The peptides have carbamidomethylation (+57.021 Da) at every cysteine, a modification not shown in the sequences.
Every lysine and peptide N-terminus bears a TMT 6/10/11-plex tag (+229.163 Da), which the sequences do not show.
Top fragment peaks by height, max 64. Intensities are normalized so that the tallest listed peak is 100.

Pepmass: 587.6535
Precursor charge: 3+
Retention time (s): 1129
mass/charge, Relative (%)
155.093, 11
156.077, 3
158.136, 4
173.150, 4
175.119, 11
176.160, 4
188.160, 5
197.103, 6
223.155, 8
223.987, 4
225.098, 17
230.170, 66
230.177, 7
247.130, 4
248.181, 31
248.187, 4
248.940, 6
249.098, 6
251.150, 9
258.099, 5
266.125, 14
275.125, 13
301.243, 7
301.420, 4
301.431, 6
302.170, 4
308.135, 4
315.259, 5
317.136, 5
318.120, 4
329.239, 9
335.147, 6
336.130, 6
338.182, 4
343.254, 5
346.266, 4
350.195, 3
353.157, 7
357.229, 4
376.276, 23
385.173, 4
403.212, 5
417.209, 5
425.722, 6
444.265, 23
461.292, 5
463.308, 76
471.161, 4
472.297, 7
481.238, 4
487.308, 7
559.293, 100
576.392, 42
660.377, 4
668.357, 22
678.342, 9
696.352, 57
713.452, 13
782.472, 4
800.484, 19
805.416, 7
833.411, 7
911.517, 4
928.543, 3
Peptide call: VDDHHQSHLSK
ID confidence: very high, 99%
Also possible: nothing close
Modifications: only the fixed ones
Mass error: +0.9 ppm
Cleavages seen: 10 of 10
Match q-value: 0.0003
Source protein: Disks large-associated protein 2 (Dlgap2, Q8BJ42)
Position in protein: 266-276
Observed mass: 1759.939 Da
Fragment annotation: 197.103 is internal-SH-CO, 223.155 is y2-H2O++, 225.098 is internal-SH, 230.170 is intact tag, 247.130 is internal-HH-CO, 251.150 is internal-HL, 266.125 is internal-HQ, 275.125 is internal-HH, 301.243 is a1, 329.239 is b1, 335.147 is internal-HQS-H2O, 338.182 is internal-SHL, 353.157 is internal-HQS, 357.229 is y4++, 376.276 is y1, 417.209 is b5++, 444.265 is b2, 463.308 is y2, 481.238 is b6++, 559.293 is b3, 576.392 is y3, 668.357 is a4, 678.342 is b4-H2O, 696.352 is b4, 713.452 is y4, 782.472 is y5-H2O, 800.484 is y5, 805.416 is a5, 833.411 is b5, 911.517 is y6-NH3, 928.543 is y6

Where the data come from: Sampled organism(s): Mus musculus. Recorded for this sample: run type: fraction series; material: hippocampus; time: 12 months of age; extract: RIPA-insoluble fraction (8 M urea, 2% SDS); tmt mix: wild type and N40K transgenic; fraction: 34. Peptides were generated by digestion with trypsin. Instrument and fragmentation method: Q Exactive HF, HCD.